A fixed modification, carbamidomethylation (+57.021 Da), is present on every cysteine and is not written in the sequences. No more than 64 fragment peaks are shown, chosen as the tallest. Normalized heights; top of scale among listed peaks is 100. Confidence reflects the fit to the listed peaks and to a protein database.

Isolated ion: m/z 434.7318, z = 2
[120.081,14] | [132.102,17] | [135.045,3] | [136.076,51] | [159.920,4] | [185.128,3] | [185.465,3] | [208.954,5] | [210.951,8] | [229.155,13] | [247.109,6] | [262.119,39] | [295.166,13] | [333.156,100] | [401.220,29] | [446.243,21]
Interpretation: FNALQYL
ID confidence: 98%
Intensity explained: 79% | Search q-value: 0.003 | Source protein: Lumican (LUM, P51884) | Position in protein: 228-234 | Organism: Homo sapiens | Measured neutral mass: 867.449 Da | Stretches of unproven order: F1-N2
Peak labels:
[120.081,14] F immonium | [132.102,17] y1 | [135.045,3] unknown | [136.076,51] Y immonium | [159.920,4] unknown | [185.128,3] int(AL) | [185.465,3] unknown | [208.954,5] unknown | [210.951,8] unknown | [229.155,13] unknown | [247.109,6] unknown | [262.119,39] b2 | [295.166,13] y2 | [333.156,100] b3 | [401.220,29] unknown | [446.243,21] b4

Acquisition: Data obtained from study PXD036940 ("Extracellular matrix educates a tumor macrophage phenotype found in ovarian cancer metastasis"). organism=Homo sapiens. Peptides were generated by digestion with trypsin. Measurements were performed with Q Exactive as the instrument.